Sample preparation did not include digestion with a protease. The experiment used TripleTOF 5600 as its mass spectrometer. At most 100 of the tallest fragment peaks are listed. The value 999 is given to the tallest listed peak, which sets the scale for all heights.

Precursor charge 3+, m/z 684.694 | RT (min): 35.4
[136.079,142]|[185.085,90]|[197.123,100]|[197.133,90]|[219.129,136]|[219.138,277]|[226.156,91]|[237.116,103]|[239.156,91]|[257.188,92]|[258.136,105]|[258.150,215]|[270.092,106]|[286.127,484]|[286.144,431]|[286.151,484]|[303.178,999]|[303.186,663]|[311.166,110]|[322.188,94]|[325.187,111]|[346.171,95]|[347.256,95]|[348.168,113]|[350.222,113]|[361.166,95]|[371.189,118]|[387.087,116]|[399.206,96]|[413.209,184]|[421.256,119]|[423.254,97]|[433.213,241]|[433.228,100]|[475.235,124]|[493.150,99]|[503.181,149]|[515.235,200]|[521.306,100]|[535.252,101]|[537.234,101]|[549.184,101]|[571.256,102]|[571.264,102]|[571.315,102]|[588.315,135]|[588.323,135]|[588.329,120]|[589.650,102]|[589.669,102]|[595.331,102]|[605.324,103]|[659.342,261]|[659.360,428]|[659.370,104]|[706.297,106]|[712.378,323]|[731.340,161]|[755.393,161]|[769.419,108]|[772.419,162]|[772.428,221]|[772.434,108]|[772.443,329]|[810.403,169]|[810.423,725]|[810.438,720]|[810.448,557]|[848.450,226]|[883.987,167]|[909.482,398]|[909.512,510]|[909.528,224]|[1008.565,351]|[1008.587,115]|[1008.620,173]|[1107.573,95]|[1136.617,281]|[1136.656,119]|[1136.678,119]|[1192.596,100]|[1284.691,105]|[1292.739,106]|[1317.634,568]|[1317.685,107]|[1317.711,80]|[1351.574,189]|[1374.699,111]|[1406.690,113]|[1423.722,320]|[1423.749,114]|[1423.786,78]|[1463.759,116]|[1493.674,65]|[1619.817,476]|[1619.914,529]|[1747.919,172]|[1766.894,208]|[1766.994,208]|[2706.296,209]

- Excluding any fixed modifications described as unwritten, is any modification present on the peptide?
  No.

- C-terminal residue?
  R = arginine.

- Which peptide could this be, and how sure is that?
  DGLFPVSEAQVHLALGDQR (prob. 0.99)

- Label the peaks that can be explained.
  303.178 is y2, 475.235 is y4, 588.315 is y5, 659.342 is y6, 772.434 is y7, 909.482 is y8, 1008.565 is y9, 1136.617 is y10, 1423.722 is y13, 712.378 is y13 2+, 1619.817 is y15, 810.423 is y15 2+, 1766.894 is y16, 883.987 is y16 2+, 589.650 is y16 3+, 286.144 is b3, 433.213 is b4, 286.151 is y2-NH3, 571.264 is y5-NH3, 755.393 is y7-NH3, 595.331 is y11-H2O 2+, 1406.690 is y13-NH3, 258.150 is a3, 322.188 is internal-HLA, 350.222 is internal-VHL, 413.209 is internal-PVSE, 421.256 is internal-VHLA